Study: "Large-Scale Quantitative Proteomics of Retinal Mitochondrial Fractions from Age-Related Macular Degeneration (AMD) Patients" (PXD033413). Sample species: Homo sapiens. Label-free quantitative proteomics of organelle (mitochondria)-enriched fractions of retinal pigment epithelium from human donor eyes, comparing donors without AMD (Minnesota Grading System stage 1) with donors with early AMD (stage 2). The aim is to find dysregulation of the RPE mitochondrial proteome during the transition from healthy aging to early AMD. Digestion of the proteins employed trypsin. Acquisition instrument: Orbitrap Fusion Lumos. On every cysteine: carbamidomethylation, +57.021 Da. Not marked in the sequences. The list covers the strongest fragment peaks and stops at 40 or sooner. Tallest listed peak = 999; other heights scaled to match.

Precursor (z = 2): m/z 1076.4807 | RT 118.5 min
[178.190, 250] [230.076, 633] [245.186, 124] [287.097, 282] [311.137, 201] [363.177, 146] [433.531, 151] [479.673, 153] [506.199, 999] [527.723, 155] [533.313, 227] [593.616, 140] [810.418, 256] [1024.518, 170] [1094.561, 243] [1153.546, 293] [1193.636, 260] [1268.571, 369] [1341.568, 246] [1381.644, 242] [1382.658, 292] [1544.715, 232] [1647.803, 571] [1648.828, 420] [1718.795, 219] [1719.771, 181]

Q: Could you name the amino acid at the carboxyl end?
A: K, lysine.

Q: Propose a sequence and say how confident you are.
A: NDGFSSYLDEDVNYCILK (99%)

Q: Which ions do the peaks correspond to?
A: b2 230.076 | y10 1268.571 | y9 1153.546 | y11 iso1 1382.658 | b3 287.097 | y6 810.418 | y11 1381.644 | y12 1544.715 | y4 533.313 | y14 1718.795 | y8 1024.518

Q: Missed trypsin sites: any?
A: No.

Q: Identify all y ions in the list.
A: y4, y6, y8, y9, y10, y11, y12 and y14.